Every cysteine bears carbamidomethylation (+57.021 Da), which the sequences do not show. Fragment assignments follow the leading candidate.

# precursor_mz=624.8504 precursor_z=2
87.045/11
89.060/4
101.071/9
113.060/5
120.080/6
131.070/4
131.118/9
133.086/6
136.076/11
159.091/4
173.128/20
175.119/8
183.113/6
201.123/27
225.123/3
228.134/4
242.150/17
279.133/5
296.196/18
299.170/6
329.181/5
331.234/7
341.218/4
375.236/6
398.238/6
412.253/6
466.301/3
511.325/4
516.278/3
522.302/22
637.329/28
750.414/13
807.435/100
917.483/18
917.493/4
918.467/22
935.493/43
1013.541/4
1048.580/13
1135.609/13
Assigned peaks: 175.119 is y1, 375.236 is y3, 522.302 is y4, 637.329 is y5, 750.414 is y6, 807.435 is y7, 935.493 is y8, 1048.580 is y9, 1135.609 is y10, 201.123 is b2, 917.483 is y8-H2O, 918.467 is y8-NH3, 516.278 is y9-NH3²⁺, 183.113 is b2-H2O, 296.196 is b3-H2O, 173.128 is a2, 242.150 is internal LQ, 299.170 is internal LQG, 329.181 is internal SLQ, 412.253 is internal LQGI, 101.071 is immonium Q, 120.080 is immonium F
Ranking: {"LSLQGIDFSLR": "99%"}
Modifications: none
Elemental formula: C56H93N15O17
Observed mass: 1247.686 Da

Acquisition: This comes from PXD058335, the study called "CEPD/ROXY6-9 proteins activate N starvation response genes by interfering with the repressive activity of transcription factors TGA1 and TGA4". The sample is from Arabidopsis thaliana. Experimental condition: strain: Col-0; material: root; treatment: biotin 150 µM, 1 h; extract: streptavidin pull-down of biotinylated proteins. Protein cleavage by trypsin. The instrument in this experiment was Q Exactive HF. Fragment peaks have been charge-reduced to 1+ wherever their charge could be determined.